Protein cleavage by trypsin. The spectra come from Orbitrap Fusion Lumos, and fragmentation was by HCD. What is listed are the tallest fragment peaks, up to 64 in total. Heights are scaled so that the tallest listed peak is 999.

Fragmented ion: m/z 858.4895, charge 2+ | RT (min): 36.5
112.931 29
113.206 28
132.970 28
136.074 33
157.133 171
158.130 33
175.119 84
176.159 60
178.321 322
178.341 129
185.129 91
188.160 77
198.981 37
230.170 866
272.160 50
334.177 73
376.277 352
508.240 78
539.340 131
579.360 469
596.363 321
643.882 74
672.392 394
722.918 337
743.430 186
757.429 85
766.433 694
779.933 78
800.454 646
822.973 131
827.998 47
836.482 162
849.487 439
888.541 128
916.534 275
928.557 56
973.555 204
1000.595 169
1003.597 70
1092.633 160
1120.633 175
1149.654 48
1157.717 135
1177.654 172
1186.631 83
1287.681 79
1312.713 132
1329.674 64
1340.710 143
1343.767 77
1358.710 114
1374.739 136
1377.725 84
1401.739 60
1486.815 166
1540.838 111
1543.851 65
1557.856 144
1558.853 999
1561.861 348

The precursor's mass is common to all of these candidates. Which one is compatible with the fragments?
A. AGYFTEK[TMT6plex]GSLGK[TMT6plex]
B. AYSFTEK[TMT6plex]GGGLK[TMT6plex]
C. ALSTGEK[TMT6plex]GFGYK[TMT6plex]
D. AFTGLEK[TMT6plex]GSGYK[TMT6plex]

C, i.e. ALSTGEK[TMT6plex]GFGYK[TMT6plex]. Matched b and y ions: 3 for A, 3 for B, 20 for C and 7 for D.

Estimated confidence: 99%
Peak identities:
  136.074 immonium Y
  157.133 a2
  185.129 b2
  230.170 intact tag
  272.160 b3
  376.277 y1
  539.340 y2
  579.360 y6++
  596.363 y3
  643.882 y7++
  672.392 y8++
  722.918 y9++
  743.430 y4
  757.429 y10-H2O++
  766.433 y10++
  800.454 y5
  822.973 y11++
  849.487 precursor-H2O++
  888.541 a7
  916.534 b7
  973.555 b8
  1092.633 a9
  1120.633 b9
  1149.654 a10
  1157.717 y6
  1177.654 b10
  1312.713 a11
  1340.710 b11
  1343.767 y8